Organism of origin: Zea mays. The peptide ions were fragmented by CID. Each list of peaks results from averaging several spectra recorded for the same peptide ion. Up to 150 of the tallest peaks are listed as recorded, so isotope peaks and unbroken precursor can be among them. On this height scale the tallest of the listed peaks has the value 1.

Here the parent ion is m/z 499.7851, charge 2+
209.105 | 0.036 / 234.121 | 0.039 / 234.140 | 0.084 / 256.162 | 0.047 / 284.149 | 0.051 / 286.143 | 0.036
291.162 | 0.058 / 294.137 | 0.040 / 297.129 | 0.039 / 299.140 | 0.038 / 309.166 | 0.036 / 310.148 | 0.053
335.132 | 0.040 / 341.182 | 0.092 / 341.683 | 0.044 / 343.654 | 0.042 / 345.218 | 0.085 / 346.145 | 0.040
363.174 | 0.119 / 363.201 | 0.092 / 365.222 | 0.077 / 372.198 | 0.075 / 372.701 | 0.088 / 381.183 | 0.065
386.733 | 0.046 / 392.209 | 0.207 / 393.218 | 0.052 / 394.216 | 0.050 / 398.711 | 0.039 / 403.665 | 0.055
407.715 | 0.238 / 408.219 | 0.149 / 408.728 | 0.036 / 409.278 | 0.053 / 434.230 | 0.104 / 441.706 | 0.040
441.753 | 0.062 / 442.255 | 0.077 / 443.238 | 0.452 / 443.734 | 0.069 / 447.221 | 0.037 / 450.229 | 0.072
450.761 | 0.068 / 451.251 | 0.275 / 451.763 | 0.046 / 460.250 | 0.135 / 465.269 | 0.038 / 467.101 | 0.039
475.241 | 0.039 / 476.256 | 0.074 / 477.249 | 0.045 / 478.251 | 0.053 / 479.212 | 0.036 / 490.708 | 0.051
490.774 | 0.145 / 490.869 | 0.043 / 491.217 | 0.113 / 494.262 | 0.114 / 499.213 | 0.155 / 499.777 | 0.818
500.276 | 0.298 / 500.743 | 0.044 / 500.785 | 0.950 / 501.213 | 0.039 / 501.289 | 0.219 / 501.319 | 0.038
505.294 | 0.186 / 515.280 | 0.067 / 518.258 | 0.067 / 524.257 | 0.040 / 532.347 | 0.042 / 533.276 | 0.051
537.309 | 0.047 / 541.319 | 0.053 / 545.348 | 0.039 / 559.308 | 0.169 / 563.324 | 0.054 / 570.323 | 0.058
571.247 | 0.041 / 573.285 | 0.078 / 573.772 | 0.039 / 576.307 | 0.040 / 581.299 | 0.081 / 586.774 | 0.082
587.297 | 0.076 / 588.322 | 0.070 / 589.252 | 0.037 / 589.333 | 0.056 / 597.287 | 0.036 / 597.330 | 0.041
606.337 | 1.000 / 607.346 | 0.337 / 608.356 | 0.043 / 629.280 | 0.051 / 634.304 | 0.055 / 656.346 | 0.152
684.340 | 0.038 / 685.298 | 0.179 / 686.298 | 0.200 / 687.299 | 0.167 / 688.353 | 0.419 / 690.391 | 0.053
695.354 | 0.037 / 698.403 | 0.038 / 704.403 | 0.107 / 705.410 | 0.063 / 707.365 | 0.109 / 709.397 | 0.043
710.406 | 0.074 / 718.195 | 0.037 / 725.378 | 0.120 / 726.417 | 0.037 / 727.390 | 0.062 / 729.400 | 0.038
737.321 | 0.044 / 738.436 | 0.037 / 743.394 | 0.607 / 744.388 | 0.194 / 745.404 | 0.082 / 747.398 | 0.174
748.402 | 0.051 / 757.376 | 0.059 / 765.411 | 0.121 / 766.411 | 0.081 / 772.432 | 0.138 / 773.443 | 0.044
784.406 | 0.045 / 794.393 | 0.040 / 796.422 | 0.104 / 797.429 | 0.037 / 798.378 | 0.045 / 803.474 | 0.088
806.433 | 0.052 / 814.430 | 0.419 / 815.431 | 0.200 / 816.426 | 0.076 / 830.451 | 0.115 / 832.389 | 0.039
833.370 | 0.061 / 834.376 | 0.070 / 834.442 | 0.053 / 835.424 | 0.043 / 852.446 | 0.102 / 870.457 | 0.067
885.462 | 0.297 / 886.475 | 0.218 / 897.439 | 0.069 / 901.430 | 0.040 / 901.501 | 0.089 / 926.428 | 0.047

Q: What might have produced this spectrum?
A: LAAHTITGSK
Assignment confidence: 99%
Other candidates: none close

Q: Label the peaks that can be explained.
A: 234.140: y2+; 291.162: y3+; 392.209: y4+; 505.294: y5+; 606.337: y6+; 743.394: y7+; 372.198: y7++; 814.430: y8+; 407.715: y8++; 885.462: y9+; 443.238: y9++; 256.162: b3+; 393.218: b4+; 494.262: b5+; 765.411: b8+; 852.446: b9+; 588.322: y6-H2O+; 725.378: y7-H2O+; 363.201: y7-H2O++; 796.422: y8-H2O+; 398.711: y8-H2O++; 434.230: y9-H2O++; 476.256: b5-H2O+; 589.333: b6-H2O+; 690.391: b7-H2O+; 747.398: b8-H2O+; 834.442: b9-H2O+; 365.222: a4+; 490.774: parent-H2O++; 499.777: parent++; 209.105: internal AH; 310.148: internal AHT; 381.183: internal AAHT; 408.219: y8++ M+1; 408.728: y8++ M+2; 443.734: y9++ M+1; 500.276: parent++ M+1; 607.346: y6+ M+1; 608.356: y6+ M+2; 744.388: y7+ M+1; 745.404: y7+ M+2; 748.402: b8-H2O+ M+1; 766.411: b8+ M+1; 797.429: y8-H2O+ M+1; 815.431: y8+ M+1; 816.426: y8+ M+2; 886.475: y9+ M+1

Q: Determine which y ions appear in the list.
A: y2, y3, y4, y5, y6, y7, y8 and y9.

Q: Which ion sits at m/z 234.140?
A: m/z 234.140 corresponds to y2+, i.e. the last 2 residues (SK), charge 1+.

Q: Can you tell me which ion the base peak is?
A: The ion y6+ gives the peak at m/z 606.337; it corresponds to the last 6 residues (TITGSK), charge 1+.